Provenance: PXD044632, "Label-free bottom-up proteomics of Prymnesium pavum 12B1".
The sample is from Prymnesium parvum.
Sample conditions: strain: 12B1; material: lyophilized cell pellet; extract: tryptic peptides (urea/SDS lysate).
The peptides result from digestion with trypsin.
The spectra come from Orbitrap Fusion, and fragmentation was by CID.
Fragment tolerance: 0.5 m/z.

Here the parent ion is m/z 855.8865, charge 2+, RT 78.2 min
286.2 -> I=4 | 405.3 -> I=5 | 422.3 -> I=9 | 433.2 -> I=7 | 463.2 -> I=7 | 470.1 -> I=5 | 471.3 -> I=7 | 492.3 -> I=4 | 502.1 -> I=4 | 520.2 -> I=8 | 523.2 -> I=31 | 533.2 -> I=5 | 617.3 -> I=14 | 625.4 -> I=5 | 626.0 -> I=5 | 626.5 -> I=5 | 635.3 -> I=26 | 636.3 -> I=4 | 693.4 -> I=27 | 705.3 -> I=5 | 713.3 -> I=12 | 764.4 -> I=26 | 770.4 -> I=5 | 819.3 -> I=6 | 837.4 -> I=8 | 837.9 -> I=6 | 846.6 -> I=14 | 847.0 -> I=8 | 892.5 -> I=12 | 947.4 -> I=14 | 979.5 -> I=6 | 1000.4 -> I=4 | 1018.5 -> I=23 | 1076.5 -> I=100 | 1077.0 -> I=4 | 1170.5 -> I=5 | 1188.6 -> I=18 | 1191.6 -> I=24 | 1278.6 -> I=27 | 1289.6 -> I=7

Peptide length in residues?
The peptide has 16 residues.

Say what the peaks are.
- y3, 422.3
- y4, 523.2
- y5, 636.3
- y6, 693.4
- y7, 764.4
- y8, 892.5
- y9, 979.5
- y10, 1076.5
- y11, 1191.6
- y12, 1278.6
- y13^2, 713.3
- b3, 286.2
- b4, 433.2
- b5, 520.2
- b6, 635.3
- b8, 819.3
- b9, 947.4
- b10, 1018.5
- b12, 1188.6
- b13, 1289.6
- b5-18, 502.1
- b6-18, 617.3
- b10-18, 1000.4
- b12-18, 1170.5
- a5, 492.3
- parent-18^2, 847.0

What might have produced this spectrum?
1. GDIFSDPSQAGLTC(cam)SR, 99%

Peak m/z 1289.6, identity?
You are looking at b13 at m/z 1289.6, which corresponds to the first 13 residues (GDIFSDPSQAGLT), charge 1+.

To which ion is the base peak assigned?
At m/z 1076.5: y10, corresponding to the last 10 residues (PSQAGLTCSR), charge 1+.

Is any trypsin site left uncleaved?
It has none.

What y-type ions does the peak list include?
y3, y4, y5, y6, y7, y8, y9, y10, y11, y12 and y13.